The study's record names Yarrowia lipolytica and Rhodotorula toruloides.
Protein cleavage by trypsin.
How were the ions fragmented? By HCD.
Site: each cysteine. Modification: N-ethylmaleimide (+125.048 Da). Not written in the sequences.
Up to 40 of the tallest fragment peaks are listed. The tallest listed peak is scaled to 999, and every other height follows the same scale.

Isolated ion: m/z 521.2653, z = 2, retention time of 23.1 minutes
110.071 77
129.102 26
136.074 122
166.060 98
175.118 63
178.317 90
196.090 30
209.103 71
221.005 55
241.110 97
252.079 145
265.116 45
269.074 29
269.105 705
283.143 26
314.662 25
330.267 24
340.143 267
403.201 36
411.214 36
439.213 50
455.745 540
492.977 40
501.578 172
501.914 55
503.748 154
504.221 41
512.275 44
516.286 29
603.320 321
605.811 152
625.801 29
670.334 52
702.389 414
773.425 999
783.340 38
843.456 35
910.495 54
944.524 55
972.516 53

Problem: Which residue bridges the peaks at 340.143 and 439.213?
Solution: The gap amounts to 99.070; the matching residue is valine (V) at residue mass 99.068.

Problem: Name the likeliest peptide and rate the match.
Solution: MHAVSLNNR - confident, 99%

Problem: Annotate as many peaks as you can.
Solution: Imm-H 110.071, y1+ 175.118, internal HA 209.103, a2+ 241.110, b2+ 269.105, b3+ 340.143, y3+ 403.201, a4+ 411.214, b4+ 439.213, y8++ 455.745, y4+ 516.286, y5+ 603.320, y6+ 702.389, y7+ 773.425, y8+ 910.495

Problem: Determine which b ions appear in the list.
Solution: b2, b3 and b4.